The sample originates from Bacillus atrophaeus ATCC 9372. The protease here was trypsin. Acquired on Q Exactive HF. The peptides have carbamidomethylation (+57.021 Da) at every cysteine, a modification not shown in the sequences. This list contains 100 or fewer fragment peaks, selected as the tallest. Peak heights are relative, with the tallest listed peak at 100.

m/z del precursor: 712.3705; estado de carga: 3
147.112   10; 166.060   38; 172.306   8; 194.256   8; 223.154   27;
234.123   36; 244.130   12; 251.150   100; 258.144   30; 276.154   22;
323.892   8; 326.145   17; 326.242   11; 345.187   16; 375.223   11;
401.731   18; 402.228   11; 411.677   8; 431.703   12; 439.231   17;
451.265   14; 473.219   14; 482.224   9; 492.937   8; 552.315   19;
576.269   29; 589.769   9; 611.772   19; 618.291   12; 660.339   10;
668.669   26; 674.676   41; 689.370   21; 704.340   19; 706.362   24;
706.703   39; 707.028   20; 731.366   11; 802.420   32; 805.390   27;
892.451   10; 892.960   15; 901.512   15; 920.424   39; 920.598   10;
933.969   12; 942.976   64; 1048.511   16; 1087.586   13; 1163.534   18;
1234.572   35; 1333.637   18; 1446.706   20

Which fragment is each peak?
147.112 -> y1, 276.154 -> y2, 375.223 -> y3, 704.340 -> y6, 805.390 -> y7, 920.424 -> y8, 1048.511 -> y9, 1163.534 -> y10, 1234.572 -> y11, 1333.637 -> y12, 1446.706 -> y13, 892.451 -> y16^2, 942.976 -> y17^2, 674.676 -> y18^3, 251.150 -> b2, 439.231 -> b4, 689.370 -> b6, 345.187 -> b6^2, 401.731 -> b7^2, 901.512 -> b8, 451.265 -> b8^2, 1087.586 -> b10, 258.144 -> y2-18, 933.969 -> y17-18^2, 223.154 -> a2, 706.362 -> precursor-18^3, 706.703 -> precursor-17^3, 244.130 -> int DK, 326.145 -> int HTS, 326.242 -> int ILV, 892.960 -> y16^2+i

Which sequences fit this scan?
#1 IHTSHILVADKDTAEEVEK: 99%